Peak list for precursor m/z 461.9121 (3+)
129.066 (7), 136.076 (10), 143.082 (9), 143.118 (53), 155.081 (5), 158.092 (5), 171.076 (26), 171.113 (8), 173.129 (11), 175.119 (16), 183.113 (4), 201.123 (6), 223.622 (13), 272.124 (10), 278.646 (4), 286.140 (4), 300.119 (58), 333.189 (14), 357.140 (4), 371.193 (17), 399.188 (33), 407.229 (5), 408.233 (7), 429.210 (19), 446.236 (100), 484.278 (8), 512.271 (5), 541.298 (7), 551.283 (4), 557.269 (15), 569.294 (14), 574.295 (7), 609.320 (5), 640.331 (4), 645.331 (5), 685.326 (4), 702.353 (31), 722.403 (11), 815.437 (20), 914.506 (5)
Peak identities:
129.066  int(GA)
143.082  int(P(+15.99)G-CO)
143.118  a2
158.092  y1-NH3
171.076  int(P(+15.99)G)
171.113  b2
175.119  y1
223.622  y4^2
272.124  int(P(+15.99)GT)
278.646  y5-H2O^2
286.140  int(GEV)
300.119  int(P(+15.99)GE)
333.189  y3
399.188  int(P(+15.99)GEV)
429.210  y4-NH3
446.236  y4
512.271  int(P(+15.99)GEVL)
541.298  a6
551.283  b6-H2O
557.269  y5-NH3
569.294  b6
574.295  y5
645.331  y6
685.326  y7-NH3
702.353  y7
815.437  y8
914.506  y9
Call: GIP(+15.99)GEVLGAQP(+15.99)GTR
ID confidence: likely, 70%
Measured neutral mass: 1382.714 Da

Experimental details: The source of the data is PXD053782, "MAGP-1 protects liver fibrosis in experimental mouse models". Sample species: Mus musculus. Experimental condition: material: liver extracellular matrix scaffold; genotype: wild type (Mfap2+/+ littermate); treatment: carbon tetrachloride (CCl4) injection; time: 8 weeks of CCl4; extract: decellularized insoluble matrix, in-solution digest. Protein cleavage by trypsin. Acquisition: HCD on LTQ Orbitrap Elite.